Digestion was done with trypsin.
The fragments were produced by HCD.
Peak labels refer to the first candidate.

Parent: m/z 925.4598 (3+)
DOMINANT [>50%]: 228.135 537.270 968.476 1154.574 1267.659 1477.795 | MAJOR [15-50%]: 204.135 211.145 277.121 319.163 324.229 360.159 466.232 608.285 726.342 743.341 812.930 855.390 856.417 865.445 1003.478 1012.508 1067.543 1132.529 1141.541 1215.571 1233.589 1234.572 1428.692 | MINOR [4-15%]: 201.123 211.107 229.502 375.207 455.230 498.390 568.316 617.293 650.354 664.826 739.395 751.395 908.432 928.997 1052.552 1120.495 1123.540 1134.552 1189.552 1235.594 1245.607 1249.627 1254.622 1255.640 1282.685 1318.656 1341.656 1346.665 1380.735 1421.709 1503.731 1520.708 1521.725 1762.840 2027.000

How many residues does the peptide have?
The peptide has 24 residues.

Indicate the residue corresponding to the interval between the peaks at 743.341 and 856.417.
The gap equals 113.076 and corresponds to leucine or isoleucine (L/I), which has a residue mass of 113.084.

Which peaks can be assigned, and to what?
y2 204.135; y3 319.163; y4 466.232; y5 537.270; y6 650.354; y7 751.395; y8 865.445; y9 1012.508; y10 1141.541; y11 1254.622; y12 1341.656; y13 1428.692; b6 743.341; b7 856.417; b8 1003.478; b9 1132.529; b10 1233.589; b10(2+) 617.293; b11 1346.665; b13 1520.708; b15 1762.840; y10-18 1123.540; y15-18(2+) 812.930; b2-18 211.107; b10-18 1215.571; b10-18(2+) 608.285; b11-18(2+) 664.826; a2 201.123; int. FE 277.121

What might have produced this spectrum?
IDNRDEIFETISSLEFNTIAFDGK - 98%

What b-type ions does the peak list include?
b6, b7, b8, b9, b10, b11, b13 and b15.

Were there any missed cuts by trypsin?
Count: 1. Location: after R4.

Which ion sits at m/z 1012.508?
m/z 1012.508 is identified as y9, representing the last 9 residues (FNTIAFDGK), charge 1+.

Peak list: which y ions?
y2, y3, y4, y5, y6, y7, y8, y9, y10, y11, y12 and y13.